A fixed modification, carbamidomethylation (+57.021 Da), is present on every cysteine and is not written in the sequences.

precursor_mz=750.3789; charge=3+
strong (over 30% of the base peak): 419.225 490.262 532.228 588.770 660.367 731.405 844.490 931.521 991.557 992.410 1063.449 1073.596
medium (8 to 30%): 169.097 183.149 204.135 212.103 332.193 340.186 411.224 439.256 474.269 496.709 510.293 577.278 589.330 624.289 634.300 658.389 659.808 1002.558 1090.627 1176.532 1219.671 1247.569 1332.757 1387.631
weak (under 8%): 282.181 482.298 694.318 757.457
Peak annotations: 204.135 = y2+ | 332.193 = y3+ | 419.225 = y4+ | 490.262 = y5+ | 589.330 = y6+ | 660.367 = y7+ | 731.405 = y8+ | 844.490 = y9+ | 931.521 = y10+ | 1002.558 = y11+ | 1073.596 = y12+ | 577.278 = b4+ | 634.300 = b5+ | 992.410 = b8+ | 496.709 = b8++ | 1063.449 = b9+ | 532.228 = b9++ | 1176.532 = b10+ | 588.770 = b10++ | 1247.569 = b11+ | 624.289 = b11++ | 659.808 = b12++ | 1387.631 = b13-H2O+ | 694.318 = b13-H2O++
Best candidate: HYYLGDQDAIAASLAAVASQGK
Estimated confidence: 99%
Theoretical neutral mass: 2248.1124 Da; Precursor mass error: +1.1 ppm; Matched intensity: 74%; Cleavages seen: 15 of 21; Protein: 2,3-bisphosphoglycerate-dependent phosphoglycerate mutase (gpmA, Q0KET8); Location: 225-246; Species: Cupriavidus necator; Observed mass: 2248.115 Da; Residues whose order the peaks leave open: H1-L4, D6-D8, G21-K22

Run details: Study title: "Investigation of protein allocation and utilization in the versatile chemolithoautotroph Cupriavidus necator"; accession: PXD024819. The analysed material came from Cupriavidus necator H16. The sample: strain: H16 (DSM 428); genome: GCA_000009285.2; material: whole cells; setting: chemostat steady state; medium: minimal medium, ammonium limitation (fructose carbon source); dilution rate: 0.25 per hour. Digestion enzyme: trypsin. Fragmentation by HCD; spectra measured on Q Exactive HF.